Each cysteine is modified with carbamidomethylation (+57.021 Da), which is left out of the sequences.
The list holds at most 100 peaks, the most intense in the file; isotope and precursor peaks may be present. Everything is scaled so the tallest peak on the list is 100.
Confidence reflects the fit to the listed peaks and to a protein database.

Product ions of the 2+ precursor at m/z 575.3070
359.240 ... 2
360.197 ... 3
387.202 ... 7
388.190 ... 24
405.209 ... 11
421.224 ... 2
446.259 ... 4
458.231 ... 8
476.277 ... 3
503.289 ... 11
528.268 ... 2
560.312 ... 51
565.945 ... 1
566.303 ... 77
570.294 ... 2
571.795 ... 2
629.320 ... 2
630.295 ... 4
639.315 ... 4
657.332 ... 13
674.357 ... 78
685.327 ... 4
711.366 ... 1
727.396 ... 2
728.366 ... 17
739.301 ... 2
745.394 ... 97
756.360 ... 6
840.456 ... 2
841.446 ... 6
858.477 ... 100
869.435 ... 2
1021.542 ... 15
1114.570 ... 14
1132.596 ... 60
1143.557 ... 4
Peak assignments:
  359.240 y3
  387.202 b3-18
  388.190 b3-17
  405.209 b3
  503.289 y5
  560.312 y6
  566.303 prec-18(2+)
  657.332 y7-17
  674.357 y7
  728.366 y8-17
  745.394 y8
  841.446 y9-17
  858.477 y9
  1021.542 y10
Ranking: {"QYLANGGSLAR": "99%"}
PTMs: none | Explained intensity: 79% | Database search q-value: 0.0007 | Protein match: glucan 1,4-alpha-glucosidase (P43SY_005952, A0AAD5Q595) | Location: 301-311 | Observed mass: 1148.599 Da | Stretches of unproven order: G7-S8, L9-R11

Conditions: Species: Pythium sp. PV So7. Recorded for this sample: strain: Pi-S; material: cell-free culture filtrate; medium: Sabouraud dextrose broth; time: 7 days; treatment: 25 °C (ambient temperature). Digestion protease: trypsin. Measurements were performed with Bruker Daltonics micrOTOF series as the instrument.